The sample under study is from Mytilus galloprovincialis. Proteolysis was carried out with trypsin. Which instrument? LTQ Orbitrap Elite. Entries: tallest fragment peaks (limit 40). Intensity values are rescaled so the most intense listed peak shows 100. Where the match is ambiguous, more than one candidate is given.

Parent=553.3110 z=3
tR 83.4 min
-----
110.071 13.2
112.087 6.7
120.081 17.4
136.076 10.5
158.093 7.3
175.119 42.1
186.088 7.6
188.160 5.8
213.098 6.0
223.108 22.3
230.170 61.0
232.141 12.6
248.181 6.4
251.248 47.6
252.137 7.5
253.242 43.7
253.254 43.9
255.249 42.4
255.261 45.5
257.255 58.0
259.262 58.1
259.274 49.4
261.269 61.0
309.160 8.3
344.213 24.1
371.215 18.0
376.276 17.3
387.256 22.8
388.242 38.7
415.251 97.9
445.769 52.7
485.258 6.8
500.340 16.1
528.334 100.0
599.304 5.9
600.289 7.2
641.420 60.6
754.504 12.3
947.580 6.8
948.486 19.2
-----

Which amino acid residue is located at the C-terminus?
Arginine, R.

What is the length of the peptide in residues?
13 residues in total.

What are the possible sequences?
(tmt)-NAIILATDNN(deam)GRR - 95%

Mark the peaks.
112.087 (imm. R-NH3); 158.093 (y1-NH3); 175.119 (y1); 230.170 (cleaved tag); 252.137 (y4++); 309.160 (y5++); 344.213 (b1); 371.215 (y3-NH3); 387.256 (a2); 388.242 (y3); 415.251 (b2); 485.258 (y4-H2O); 500.340 (a3); 528.334 (b3); 600.289 (y5-NH3); 641.420 (b4); 754.504 (b5)